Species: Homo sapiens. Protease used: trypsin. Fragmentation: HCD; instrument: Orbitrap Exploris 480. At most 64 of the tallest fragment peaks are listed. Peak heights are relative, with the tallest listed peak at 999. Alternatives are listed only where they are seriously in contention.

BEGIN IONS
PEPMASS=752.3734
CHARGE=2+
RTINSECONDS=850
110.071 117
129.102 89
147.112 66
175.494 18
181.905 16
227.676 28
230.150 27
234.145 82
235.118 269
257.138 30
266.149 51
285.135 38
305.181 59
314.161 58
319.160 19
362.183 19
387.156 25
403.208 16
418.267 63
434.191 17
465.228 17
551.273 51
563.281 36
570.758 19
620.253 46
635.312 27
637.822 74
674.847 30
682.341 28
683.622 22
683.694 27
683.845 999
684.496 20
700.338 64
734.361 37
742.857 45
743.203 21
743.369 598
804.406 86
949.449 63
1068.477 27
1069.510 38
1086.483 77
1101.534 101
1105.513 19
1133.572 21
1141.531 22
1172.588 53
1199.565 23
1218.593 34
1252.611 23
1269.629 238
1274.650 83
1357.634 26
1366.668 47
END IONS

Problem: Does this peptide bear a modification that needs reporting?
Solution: Modifications to report: none.

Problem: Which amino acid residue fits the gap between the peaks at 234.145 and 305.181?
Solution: The peaks are 71.036 apart, matching alanine (A) with residue mass 71.037.

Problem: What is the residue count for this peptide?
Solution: 15 amino acid residues.

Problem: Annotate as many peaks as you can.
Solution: 147.112 is y1+; 234.145 is y2+; 305.181 is y3+; 418.267 is y4+; 804.406 is y8+; 1101.534 is y11+; 551.273 is y11++; 1172.588 is y12+; 1269.629 is y13+; 635.312 is y13++; 683.845 is y14++; 235.118 is b2+; 403.208 is b4+; 700.338 is b7+; 1086.483 is b11+; 1199.565 is b12+; 1357.634 is b14+; 129.102 is y1-H2O+; 314.161 is b3-H2O+; 1068.477 is b11-H2O+; 743.369 is prec-H2O++; 266.149 is PPA internal; 563.281 is PPAPAE internal; 110.071 is H immonium

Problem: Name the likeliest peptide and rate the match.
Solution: HPPAPAEPSSDLASK 99%